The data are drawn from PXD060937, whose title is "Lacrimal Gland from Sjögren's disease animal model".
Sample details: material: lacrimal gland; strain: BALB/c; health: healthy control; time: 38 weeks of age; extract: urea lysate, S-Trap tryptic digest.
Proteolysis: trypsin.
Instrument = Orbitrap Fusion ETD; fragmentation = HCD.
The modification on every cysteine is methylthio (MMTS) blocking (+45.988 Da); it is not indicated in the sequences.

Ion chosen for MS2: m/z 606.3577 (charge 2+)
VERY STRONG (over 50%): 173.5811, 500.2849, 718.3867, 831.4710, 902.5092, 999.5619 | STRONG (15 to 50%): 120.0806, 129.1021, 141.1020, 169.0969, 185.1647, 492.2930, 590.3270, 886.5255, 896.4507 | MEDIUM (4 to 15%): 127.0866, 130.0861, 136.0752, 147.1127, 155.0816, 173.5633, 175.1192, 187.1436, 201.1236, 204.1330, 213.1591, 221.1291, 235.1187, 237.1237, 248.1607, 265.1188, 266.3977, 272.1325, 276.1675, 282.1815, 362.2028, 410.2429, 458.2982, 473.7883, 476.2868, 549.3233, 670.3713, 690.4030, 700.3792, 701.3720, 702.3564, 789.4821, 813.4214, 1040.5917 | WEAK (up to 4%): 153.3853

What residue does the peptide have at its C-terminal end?
R (arginine).

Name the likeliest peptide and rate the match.
  LVPALQNSITR (99%)

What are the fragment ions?
141.1020: PA-CO internal; 169.0969: PA internal; 175.1192: y1; 185.1647: a2; 201.1236: SI internal; 213.1591: b2; 276.1675: y2; 282.1815: PAL internal; 410.2429: PALQ internal; 476.2868: y4; 500.2849: y9++; 590.3270: y5; 700.3792: y6-H2O; 718.3867: y6; 831.4710: y7; 902.5092: y8; 999.5619: y9

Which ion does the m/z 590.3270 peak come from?
The signal at m/z 590.3270 is annotated y5: the last 5 residues (NSITR), charge 1+.

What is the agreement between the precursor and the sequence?
A theoretical m/z of 606.3590 puts the error at -2.1 ppm.

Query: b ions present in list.
b2.

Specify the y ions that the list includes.
y1, y2, y4, y5, y6, y7, y8 and y9.